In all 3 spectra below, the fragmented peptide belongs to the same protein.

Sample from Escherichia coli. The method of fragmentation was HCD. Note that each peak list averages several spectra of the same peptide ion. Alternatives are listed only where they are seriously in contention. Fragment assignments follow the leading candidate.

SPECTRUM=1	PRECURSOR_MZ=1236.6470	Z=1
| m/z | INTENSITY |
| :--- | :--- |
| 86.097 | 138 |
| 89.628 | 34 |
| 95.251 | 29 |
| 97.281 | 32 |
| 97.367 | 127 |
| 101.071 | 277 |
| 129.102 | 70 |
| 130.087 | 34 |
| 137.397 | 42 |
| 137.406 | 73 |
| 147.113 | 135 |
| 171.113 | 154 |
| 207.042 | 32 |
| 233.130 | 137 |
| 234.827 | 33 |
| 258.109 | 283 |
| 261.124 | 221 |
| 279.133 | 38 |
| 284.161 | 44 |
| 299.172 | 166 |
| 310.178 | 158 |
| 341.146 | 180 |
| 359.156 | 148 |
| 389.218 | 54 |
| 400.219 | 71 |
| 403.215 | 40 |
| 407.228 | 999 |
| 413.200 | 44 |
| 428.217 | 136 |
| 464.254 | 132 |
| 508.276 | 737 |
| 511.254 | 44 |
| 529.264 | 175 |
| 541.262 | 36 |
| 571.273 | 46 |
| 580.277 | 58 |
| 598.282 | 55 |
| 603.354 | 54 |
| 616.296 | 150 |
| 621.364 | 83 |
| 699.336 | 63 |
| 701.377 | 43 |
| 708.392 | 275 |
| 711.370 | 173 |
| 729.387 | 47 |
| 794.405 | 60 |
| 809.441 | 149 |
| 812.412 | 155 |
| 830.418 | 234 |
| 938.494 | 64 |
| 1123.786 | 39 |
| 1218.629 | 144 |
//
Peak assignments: 147.113 -> y1; 310.178 -> y2; 407.228 -> y3; 508.276 -> y4; 621.364 -> y5; 708.392 -> y6; 809.441 -> y7; 938.494 -> y8; 171.113 -> b2; 299.172 -> b3; 428.217 -> b4; 529.264 -> b5; 616.296 -> b6; 729.387 -> b7; 830.418 -> b8; 129.102 -> y1-H2O; 389.218 -> y3-H2O; 603.354 -> y5-H2O; 511.254 -> b5-H2O; 598.282 -> b6-H2O; 711.370 -> b7-H2O; 812.412 -> b8-H2O; 400.219 -> a4; 701.377 -> a7; 1218.629 -> precursor-H2O; 233.130 -> internal-PY-CO; 258.109 -> internal-QE; 261.124 -> internal-PY; 341.146 -> internal-QET-H2O; 359.156 -> internal-QET; 403.215 -> internal-TSLT; 86.097 -> imm. L/I; 101.071 -> imm. Q
Candidate: GLQETSLTPYK
Match probability: 99%

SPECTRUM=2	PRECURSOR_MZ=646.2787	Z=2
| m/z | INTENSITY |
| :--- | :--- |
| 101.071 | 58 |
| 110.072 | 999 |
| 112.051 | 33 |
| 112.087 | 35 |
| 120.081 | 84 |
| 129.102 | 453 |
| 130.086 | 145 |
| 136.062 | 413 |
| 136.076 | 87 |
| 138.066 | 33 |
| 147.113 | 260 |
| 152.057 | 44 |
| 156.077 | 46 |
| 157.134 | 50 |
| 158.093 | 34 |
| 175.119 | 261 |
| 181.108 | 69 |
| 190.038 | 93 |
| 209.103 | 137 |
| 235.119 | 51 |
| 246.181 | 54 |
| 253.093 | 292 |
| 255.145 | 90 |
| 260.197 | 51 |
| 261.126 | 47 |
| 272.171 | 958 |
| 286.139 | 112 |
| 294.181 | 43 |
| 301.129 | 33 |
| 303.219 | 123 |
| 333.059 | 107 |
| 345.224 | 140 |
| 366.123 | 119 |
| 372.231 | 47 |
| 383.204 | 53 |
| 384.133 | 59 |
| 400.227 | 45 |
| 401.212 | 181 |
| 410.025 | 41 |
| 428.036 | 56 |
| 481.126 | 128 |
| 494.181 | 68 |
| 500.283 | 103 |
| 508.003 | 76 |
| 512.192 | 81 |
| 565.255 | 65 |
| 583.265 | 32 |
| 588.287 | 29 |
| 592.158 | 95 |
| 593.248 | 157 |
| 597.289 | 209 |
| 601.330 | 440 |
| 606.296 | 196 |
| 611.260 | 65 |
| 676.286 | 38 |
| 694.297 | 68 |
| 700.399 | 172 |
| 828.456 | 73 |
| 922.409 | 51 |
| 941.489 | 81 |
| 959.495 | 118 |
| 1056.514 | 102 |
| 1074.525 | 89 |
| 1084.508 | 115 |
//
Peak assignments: 175.119 -> y1; 272.171 -> y2; 401.212 -> y3; 500.283 -> y4; 601.330 -> y5; 700.399 -> y6; 828.456 -> y7; 959.495 -> y8; 1074.525 -> y9; 333.059 -> b2; 592.158 -> b4; 158.093 -> y1-NH3; 255.145 -> y2-NH3; 383.204 -> y3-H2O; 941.489 -> y8-H2O; 1056.514 -> y9-H2O; 190.038 -> a1; 597.289 -> precursor-H3PO4 2+; 101.071 -> imm. Q; 110.072 -> imm. H; 112.087 -> imm. R-NH3
Candidate: H(+79.97)DMQVTVEPR
Match probability: 99%

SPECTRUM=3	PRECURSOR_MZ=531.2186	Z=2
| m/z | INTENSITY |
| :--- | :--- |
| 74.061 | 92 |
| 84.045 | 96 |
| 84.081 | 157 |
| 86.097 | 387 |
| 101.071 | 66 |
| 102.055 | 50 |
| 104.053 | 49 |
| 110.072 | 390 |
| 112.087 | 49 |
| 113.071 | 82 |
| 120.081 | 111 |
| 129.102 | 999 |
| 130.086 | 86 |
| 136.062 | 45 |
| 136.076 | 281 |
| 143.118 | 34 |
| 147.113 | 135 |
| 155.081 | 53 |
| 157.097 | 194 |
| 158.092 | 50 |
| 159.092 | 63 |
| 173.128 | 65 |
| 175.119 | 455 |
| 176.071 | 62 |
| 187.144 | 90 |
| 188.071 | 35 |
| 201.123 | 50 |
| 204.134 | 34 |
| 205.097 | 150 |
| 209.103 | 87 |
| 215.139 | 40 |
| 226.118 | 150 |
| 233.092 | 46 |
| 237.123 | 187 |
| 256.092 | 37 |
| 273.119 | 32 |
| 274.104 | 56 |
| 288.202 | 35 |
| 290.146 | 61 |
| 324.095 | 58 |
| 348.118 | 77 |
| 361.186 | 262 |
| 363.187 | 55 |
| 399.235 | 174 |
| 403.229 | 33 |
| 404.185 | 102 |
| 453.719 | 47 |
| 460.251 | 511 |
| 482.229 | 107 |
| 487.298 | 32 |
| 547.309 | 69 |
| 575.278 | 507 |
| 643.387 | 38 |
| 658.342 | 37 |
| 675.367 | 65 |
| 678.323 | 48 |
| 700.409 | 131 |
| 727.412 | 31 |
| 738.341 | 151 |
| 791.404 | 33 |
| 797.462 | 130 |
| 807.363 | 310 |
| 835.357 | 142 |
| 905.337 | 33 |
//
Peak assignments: 175.119 -> y1; 290.146 -> y2; 403.229 -> y3; 460.251 -> y4; 575.278 -> y5; 738.341 -> y6; 905.337 -> y7; 157.097 -> b2; 324.095 -> b3; 158.092 -> y1-NH3; 273.119 -> y2-NH3; 807.363 -> y7-H3PO4; 404.185 -> y7-H3PO4 2+; 453.719 -> y8-H3PO4 2+; 226.118 -> b3-H3PO4; 129.102 -> a2; 482.229 -> precursor-H3PO4 2+; 86.097 -> imm. L/I; 112.087 -> imm. R-NH3; 136.076 -> imm. Y
Candidate: GVS(+79.97)YDGLDR
Match probability: 99%

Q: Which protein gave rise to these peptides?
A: Transcriptional regulatory protein RstA (rstA, P52108).

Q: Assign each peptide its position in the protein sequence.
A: HDMQVTVEPR (24-33), GLQETSLTPYK (127-137), GVSYDGLDR (192-200).

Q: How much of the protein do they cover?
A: The sequence coverage is 30 of 239 residues, equal to 13%.